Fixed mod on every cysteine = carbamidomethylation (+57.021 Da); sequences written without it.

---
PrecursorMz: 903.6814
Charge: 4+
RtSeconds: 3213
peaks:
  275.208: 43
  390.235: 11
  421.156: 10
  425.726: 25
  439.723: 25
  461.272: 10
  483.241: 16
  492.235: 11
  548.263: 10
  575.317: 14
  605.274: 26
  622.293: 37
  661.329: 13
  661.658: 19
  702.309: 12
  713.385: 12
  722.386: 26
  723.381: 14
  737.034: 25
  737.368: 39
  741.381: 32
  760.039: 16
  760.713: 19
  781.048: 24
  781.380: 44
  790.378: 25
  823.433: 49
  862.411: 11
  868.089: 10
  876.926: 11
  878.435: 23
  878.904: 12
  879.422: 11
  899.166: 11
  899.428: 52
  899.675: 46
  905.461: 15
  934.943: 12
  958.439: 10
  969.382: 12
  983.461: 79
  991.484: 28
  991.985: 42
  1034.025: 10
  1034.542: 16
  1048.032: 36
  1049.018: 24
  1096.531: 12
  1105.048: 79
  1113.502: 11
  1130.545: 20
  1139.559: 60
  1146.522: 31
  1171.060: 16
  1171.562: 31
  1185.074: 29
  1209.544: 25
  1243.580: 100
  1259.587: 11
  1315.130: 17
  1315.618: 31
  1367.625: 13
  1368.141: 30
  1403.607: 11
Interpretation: SHFRNVHSEDFENRILLNCPYCTFNADKK (99%)
Modified residues: only the fixed ones; Elemental formula: C157H235N47O48S2; Mass error: +3.6 ppm; Matched intensity: 71%; Bond coverage: 18 of 28; Source protein: Activity-dependent neuroprotector homeobox protein (ADNP, Q9H2P0); Location: 91-119; Protein's organism: Homo sapiens; Precursor neutral mass: 3610.696 Da; Residues whose order the peaks leave open: S1-V6, F11-I15
Annotation: 275.21 -> y2 +KK, 390.24 -> y3 +D, 461.27 -> y4 +A, 575.32 -> y5 +N, 722.39 -> y6 +F, 823.43 -> y7 +T, 983.46 -> y8 +C, 492.24 -> y8 2+, 1146.52 -> y9 +Y, 1243.58 -> y10 +P, 622.29 -> y10 2+, 1403.61 -> y11 +C, 702.31 -> y11 2+, 1259.59 -> y20 2+, 1367.63 -> y22 2+ +SE, 741.38 -> b6, 878.44 -> b7 +H, 439.72 -> b7 2+, 483.24 -> b8 2+ +S, 1209.54 -> b10 +ED, 605.27 -> b10 2+, 934.94 -> b15 2+, 991.48 -> b16 2+ +L, 661.33 -> b16 3+, 1048.03 -> b17 2+ +L, 1105.05 -> b18 2+ +N, 737.03 -> b18 3+, 1185.07 -> b19 2+ +C, 790.38 -> b19 3+, 1315.13 -> b21 2+ +PY, 1315.62 -> y21-NH3 2+, 1096.53 -> b18-NH3 2+, 713.39 -> a6, 899.17 -> parent-H2O 4+, 899.43 -> parent-NH3 4+, 421.16 -> CPY internal, 661.66 -> b16 3+ iso1, 737.37 -> b18 3+ iso1, 899.68 -> parent-NH3 4+ iso1, 991.99 -> b16 2+ iso1

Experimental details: The biological material was derived from Homo sapiens. Sample details: strain: U2OS; treatment: hydroxyurea; time: 24 h; extract: His10-SUMO-2 conjugate purification (denaturing). Protease used: trypsin. Fragmentation method: HCD.